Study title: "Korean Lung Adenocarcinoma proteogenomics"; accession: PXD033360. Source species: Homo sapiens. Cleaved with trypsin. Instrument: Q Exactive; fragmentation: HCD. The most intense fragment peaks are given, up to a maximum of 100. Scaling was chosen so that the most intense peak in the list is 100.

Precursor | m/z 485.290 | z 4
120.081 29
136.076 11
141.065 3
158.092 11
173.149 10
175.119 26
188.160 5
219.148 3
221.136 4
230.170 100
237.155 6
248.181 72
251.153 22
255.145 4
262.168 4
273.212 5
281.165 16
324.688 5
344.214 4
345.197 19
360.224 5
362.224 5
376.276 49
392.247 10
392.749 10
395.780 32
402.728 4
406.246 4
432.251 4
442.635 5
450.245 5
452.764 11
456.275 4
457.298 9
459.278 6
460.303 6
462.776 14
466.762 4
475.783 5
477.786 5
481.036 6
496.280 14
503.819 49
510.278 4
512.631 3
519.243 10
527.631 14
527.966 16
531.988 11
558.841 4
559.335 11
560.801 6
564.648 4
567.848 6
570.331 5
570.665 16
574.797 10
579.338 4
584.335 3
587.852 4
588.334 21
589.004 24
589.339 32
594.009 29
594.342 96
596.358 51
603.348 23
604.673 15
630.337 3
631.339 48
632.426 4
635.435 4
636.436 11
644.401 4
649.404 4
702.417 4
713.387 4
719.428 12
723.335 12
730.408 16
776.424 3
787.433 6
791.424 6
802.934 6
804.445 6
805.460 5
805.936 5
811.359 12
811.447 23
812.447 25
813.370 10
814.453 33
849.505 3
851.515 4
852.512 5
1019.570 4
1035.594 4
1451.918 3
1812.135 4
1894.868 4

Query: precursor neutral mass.
Using (m/z − 1.00728) × 4, the mass is 1937.131 Da.

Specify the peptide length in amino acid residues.
11 residues in total.

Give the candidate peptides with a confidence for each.
(tmt)-DRFVGQSEGK(tmt)K(tmt)
Estimated probability: 0.99

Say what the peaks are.
120.081  imm F
230.170  cleaved tag
251.153  b2^2
324.688  b3^2
345.197  b1
376.276  y1
395.780  y3^2
402.728  b5^2
460.303  y4^2
466.762  b6^2
481.036  prec-17^4
503.819  y5^2
510.278  b7^2
531.988  y10^3
558.841  y6-18^2
559.335  y6-17^2
567.848  y6^2
574.797  b8^2
596.358  y7^2
631.339  b3-17
719.428  y9^2
730.408  b4-17
787.433  b5-17

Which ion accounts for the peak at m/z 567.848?
The m/z 567.848 peak is y6^2, meaning the last 6 residues (QSEGKK), charge 2+.

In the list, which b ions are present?
b1, b2, b3, b5, b6, b7 and b8.